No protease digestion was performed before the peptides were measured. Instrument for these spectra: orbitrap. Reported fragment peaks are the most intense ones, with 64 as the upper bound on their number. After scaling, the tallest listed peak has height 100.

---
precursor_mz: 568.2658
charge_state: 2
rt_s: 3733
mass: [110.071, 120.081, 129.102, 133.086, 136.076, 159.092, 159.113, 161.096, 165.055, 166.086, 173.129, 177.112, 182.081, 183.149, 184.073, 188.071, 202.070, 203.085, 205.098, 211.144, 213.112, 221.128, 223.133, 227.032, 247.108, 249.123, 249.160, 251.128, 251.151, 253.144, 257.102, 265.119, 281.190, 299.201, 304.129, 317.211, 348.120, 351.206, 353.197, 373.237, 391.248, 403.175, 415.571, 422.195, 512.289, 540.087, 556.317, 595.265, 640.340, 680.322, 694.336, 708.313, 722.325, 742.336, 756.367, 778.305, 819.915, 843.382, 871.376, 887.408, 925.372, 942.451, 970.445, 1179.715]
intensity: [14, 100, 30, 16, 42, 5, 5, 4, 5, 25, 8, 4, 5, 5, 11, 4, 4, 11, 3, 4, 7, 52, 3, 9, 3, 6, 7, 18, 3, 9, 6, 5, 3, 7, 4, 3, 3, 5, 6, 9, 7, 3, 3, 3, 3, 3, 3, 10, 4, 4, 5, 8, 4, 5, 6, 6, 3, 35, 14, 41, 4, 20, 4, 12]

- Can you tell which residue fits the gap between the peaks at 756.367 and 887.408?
  With a residue mass of 131.040, methionine (M) matches the gap of 131.041.

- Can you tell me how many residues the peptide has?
  Number of residues: 9.

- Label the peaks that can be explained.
  120.081: F immonium
221.128: a2
136.076: Y immonium
887.408: y7
843.382: a7
166.086: y1
942.451: a8
871.376: b7
708.313: b6
756.367: y6
249.123: b2
970.445: b8
680.322: a6
403.175: int. MDR

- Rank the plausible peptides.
  TFMDRGYVF (high)

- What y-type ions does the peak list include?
  y1, y6 and y7.